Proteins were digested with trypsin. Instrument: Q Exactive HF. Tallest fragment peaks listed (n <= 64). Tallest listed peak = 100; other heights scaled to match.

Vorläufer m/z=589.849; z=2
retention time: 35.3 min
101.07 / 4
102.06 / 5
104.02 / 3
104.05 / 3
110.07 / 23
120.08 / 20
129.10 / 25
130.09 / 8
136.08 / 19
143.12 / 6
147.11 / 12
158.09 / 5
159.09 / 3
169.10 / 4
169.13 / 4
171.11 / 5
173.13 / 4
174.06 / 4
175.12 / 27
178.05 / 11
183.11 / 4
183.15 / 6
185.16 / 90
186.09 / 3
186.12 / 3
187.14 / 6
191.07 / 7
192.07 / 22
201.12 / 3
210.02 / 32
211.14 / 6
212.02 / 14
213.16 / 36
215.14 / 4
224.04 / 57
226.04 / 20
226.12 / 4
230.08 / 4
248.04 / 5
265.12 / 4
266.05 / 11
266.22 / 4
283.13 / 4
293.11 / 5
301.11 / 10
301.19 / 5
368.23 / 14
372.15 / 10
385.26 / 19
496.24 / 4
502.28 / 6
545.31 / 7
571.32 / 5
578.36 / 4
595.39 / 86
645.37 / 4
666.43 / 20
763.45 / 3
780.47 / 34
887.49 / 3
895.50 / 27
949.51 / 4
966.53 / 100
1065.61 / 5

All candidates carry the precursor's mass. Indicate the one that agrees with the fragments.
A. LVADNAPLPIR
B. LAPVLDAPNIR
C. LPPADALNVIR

Best fit: A

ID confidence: 99%
Peak identities: 966.53 = y9 | 185.16 = a2 | 595.39 = y5 | 213.16 = b2 | 780.47 = y7 | 175.12 = y1 | 895.50 = y8 | 666.43 = y6 | 385.26 = y3 | 368.23 = y3-NH3 | 372.15 = int ADNA | 301.11 = int ADN | 183.15 = int PL-CO | 211.14 = int PL | 143.12 = int VA-CO | 171.11 = int VA | 1065.61 = y10 | 158.09 = y1-NH3 | 949.51 = y9-NH3 | 230.08 = int DN | 578.36 = y5-NH3 | 169.10 = int AP | 496.24 = b5-NH3 | 186.09 = int NA | 763.45 = y7-NH3